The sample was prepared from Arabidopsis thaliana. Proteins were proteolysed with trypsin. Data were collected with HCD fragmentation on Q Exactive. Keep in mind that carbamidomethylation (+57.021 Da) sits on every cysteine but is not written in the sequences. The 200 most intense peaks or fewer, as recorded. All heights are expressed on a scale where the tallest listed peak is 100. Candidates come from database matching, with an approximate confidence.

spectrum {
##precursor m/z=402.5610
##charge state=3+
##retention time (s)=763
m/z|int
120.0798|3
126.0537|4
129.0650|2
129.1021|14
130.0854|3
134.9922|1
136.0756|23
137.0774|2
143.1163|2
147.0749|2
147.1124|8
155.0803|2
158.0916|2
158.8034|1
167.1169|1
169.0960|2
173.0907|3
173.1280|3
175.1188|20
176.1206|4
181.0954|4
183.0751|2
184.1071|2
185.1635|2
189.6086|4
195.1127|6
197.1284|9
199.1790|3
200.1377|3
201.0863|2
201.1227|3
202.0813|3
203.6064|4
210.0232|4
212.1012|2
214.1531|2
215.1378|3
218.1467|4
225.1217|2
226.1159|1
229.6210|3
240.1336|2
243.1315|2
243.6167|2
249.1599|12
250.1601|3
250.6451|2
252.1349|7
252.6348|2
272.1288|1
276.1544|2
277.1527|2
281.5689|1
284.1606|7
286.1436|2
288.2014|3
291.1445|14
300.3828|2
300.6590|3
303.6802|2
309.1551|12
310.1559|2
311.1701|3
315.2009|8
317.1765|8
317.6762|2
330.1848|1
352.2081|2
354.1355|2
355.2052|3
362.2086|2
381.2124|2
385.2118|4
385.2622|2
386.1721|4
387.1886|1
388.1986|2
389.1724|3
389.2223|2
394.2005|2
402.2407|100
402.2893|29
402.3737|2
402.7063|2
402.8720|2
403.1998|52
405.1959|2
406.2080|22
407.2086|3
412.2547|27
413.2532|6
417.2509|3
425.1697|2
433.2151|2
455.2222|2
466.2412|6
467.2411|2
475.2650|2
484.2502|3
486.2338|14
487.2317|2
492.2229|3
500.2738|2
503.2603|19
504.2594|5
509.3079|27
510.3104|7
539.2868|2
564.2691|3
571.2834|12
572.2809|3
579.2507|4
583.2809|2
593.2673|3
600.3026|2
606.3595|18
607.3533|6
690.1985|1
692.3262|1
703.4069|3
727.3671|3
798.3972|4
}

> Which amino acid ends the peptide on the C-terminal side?
Lysine, written K.

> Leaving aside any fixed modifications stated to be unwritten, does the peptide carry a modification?
No, none.

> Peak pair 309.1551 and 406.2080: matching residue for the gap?
A residue mass of 97.0528, that of proline (P), matches the observed gap of 97.0529.

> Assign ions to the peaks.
{"129.1021": "y1-H2O", "130.0854": "y1-NH3", "147.1124": "y1", "184.1071": "a2", "200.1377": "y2-H2O", "201.1227": "y2-NH3", "212.1012": "b2", "218.1467": "y2", "291.1445": "b3-H2O", "303.6802": "y6^2", "309.1551": "b3", "310.1559": "b3+i", "315.2009": "y3", "352.2081": "y7^2", "388.1986": "b4-H2O", "406.2080": "b4", "407.2086": "b4+i", "412.2547": "y4", "475.2650": "a5", "486.2338": "b5-NH3", "503.2603": "b5", "504.2594": "b5+i", "509.3079": "y5", "510.3104": "y5+i", "583.2809": "b6-NH3", "600.3026": "b6", "606.3595": "y6", "703.4069": "y7"}

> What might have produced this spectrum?
NPPPPPPPPPAK [0.98]

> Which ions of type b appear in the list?
b2, b3, b4, b5 and b6.

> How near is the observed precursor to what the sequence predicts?
Theoretical m/z 402.5608; mass error +0.6 ppm.

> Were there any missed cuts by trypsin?
None were missed.

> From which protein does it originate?
NAD(P)H-quinone oxidoreductase subunit S, chloroplastic (ndhS, Q9T0A4), residues 136 to 147; it is shared, with other genes numbering 1.